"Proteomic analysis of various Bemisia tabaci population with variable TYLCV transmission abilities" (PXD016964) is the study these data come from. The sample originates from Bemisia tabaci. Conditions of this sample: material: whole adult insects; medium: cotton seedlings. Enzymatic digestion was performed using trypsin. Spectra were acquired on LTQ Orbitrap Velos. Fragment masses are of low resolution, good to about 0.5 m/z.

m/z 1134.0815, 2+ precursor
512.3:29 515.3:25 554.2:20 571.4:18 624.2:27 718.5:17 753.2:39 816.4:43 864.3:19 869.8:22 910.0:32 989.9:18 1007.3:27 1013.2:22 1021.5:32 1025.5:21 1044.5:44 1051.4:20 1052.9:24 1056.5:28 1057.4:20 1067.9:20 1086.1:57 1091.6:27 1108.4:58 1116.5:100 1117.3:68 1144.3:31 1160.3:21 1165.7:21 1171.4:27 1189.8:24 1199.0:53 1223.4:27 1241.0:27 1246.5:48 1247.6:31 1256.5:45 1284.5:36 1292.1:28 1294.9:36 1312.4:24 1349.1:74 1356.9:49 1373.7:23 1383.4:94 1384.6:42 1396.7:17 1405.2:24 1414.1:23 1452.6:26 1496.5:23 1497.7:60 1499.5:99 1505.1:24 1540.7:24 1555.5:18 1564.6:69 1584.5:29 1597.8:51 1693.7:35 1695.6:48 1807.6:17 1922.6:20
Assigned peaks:
ion	m/z
y7	816.4
y9	1044.5
y11	1246.5
y12	1383.4
y13	1496.5
y14	1597.8
y18++	1013.2
b9	1021.5
b10	1108.4
b11	1223.4
b15	1693.7
b18++	1025.5
y10-H2O++	571.4
b7-H2O	753.2
y11 13C	1247.6
y12 13C	1384.6
Rank 1: LEGELQTLHSDLDELLNEAK (0.90)
Monoisotopic mass: 2266.1329 Da | Precursor mass error: +6.9 ppm | Explained intensity: 28% | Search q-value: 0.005 | Protein match: Myosin heavy chain, muscle (BEMITA_LOCUS1370, A0A9P0A0Z4) | Taxon: Bemisia tabaci | Measured neutral mass: 2266.148 Da | Order not fixed by the main ion series: L1-E2, G3-Q6, L12-D13, E14-L15, L16-E18, A19-K20